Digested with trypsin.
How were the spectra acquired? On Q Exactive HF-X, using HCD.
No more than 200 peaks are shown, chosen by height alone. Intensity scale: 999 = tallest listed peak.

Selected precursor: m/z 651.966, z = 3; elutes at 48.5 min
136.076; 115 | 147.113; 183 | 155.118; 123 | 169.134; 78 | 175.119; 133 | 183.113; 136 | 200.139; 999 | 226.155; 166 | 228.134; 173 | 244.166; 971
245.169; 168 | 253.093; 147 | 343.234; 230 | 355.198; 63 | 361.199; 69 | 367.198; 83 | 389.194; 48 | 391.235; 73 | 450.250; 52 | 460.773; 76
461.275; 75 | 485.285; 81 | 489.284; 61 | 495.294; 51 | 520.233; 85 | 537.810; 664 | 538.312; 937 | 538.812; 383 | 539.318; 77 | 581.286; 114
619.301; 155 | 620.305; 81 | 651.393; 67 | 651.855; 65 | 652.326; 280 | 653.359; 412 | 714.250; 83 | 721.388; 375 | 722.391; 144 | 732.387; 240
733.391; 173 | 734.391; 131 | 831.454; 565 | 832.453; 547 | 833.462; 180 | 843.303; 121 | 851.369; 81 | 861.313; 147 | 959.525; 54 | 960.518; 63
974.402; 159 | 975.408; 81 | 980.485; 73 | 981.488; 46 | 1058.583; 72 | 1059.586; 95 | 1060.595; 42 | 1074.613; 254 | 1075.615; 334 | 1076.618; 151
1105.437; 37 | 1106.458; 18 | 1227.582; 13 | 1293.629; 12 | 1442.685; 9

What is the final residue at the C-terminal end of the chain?
Lysine, K.

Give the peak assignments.
y1 +K 147.113, y3 +YG 367.198, y4 +K 495.294, y6 +PE 721.388, y6^2 361.199, y8 +MQ 980.485, y12 1442.685, b2 +DH 253.093, b6 714.250, b7 +F 861.313, b8 +L 974.402, b9 +M 1105.437, b7-H2O 843.303, immonium Y 136.076, y6 13C 722.391, b8 13C 975.408, y8 13C 981.488

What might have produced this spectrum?
DHMQDSFLMQPEKYGK
How sure: 99%

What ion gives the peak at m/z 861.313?
The signal at m/z 861.313 corresponds to b7, namely the first 7 residues (DHMQDSF), charge 1+.

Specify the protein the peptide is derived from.
Zinc finger MYM-type protein 2 (Zmym2, Q9CU65), residues 516 to 531.

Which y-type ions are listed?
y1, y3, y4, y6, y8 and y12.

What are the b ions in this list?
b2, b6, b7, b8 and b9.